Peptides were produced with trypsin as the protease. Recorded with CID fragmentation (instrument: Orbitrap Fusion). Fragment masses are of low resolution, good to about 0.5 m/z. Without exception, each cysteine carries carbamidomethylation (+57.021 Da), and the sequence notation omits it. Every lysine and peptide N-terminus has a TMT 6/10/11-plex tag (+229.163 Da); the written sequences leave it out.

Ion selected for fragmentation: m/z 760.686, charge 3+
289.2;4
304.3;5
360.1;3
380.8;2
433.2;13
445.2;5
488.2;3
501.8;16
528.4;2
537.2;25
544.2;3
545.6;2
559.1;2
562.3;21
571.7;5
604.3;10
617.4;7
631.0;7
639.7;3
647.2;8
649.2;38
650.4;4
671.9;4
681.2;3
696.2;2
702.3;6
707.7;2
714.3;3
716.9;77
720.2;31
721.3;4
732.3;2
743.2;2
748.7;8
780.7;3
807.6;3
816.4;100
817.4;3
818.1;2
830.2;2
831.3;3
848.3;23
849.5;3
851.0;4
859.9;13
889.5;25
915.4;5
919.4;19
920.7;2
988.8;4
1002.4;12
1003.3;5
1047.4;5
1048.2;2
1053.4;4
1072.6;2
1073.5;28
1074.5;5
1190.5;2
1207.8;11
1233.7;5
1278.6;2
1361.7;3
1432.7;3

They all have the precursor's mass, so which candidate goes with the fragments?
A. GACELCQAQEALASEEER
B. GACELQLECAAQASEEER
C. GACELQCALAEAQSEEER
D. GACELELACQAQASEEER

D fits best. Counting the matched b and y ions gives 10 for A, 11 for B, 9 for C and 21 for D.

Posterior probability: 0.99
Fragment annotation:
y_2: 304.3
y_3: 433.2
b_7++: 501.8
b_8++: 537.2
y_4-H2O: 544.2
y_4: 562.3
y_10++: 604.3
b_9++: 617.4
y_11++: 639.7
b_4: 647.2
y_5: 649.2
y_5 iso1: 650.4
b_10++: 681.2
y_6-H2O: 702.3
b_11++: 716.9
y_6: 720.2
y_6 iso1: 721.3
b_13++: 816.4
y_7-NH3: 831.3
y_7: 848.3
y_7 iso1: 849.5
b_14-H2O++: 851.0
b_14++: 859.9
b_6: 889.5
b_15-H2O++: 915.4
y_8: 919.4
b_7: 1002.4
b_7 iso1: 1003.3
y_9: 1047.4
y_9 iso1: 1048.2
b_17++: 1053.4
b_8: 1073.5
b_8 iso1: 1074.5
b_9: 1233.7
y_11: 1278.6
b_10: 1361.7
b_11: 1432.7